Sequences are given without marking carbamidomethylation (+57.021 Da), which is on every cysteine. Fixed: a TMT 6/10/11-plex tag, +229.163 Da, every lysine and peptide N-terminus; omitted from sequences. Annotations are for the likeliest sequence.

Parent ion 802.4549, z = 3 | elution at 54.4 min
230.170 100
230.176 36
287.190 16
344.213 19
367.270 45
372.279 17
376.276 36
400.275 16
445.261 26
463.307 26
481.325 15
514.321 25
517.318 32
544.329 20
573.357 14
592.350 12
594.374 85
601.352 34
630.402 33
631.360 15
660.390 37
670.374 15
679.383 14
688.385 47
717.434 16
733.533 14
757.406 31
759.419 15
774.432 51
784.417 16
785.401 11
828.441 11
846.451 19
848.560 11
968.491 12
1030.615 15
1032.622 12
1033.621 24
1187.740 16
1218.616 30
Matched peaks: 376.28 (y(1) +K) | 733.53 (y(2) +K) | 367.27 (y(2)^2+) | 848.56 (y(3) +D) | 481.33 (y(4)^2+ +I) | 1187.74 (y(6) +PE) | 594.37 (y(6)^2+) | 344.21 (b(1) +N) | 445.26 (b(2) +T) | 544.33 (b(3) +V) | 631.36 (b(4) +S) | 759.42 (b(5) +Q) | 846.45 (b(6) +S) | 1218.62 (b(10)) | 828.44 (b(6)-18) | 230.17 (cleaved tag)
Likeliest peptide: NTVSQSISGDPEIDKK
Estimated confidence: very strong, 99%
Elemental formula: C95[13C]12H180N23[15N]3O35
Calculated mass: 2404.3418 Da
Share of listed intensity explained: 46%
Cleavages seen: 11 of 15
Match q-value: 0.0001

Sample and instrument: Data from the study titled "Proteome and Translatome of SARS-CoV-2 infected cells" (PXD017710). Organism of origin: Homo sapiens. Sample conditions: run type: fraction series; material: cells; fraction: 3. The protease used was trypsin. Note that the data were acquired on Q Exactive HF with HCD fragmentation.